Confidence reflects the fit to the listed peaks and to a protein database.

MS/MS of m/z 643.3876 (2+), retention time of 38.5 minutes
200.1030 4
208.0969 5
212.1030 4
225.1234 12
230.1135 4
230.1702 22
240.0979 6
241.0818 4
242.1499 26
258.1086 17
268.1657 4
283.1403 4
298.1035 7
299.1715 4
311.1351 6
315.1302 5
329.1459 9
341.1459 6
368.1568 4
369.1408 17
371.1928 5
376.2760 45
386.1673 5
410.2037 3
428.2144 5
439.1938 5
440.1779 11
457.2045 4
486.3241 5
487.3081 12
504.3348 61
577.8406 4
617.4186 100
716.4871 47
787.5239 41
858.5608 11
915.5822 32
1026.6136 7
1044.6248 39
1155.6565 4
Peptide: GQLELQLQK(+229.16) (75%) or other (25%)
Measured neutral mass: 1284.761 Da
Peaks accounted for: 617.4186 y3, 504.3348 y2, 376.2760 y1, 230.1702 tag ion, 487.3081 y2-NH3, 858.5608 y5, 371.1928 internal-QLE, 486.3241 y2-H2O, 428.2144 b4, 299.1715 b3, 410.2037 b4-H2O

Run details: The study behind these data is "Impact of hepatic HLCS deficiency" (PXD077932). The sample was prepared from Mus musculus. For digestion, trypsin was used. Peptides were fragmented with HCD and the spectra were recorded on Orbitrap Fusion Lumos.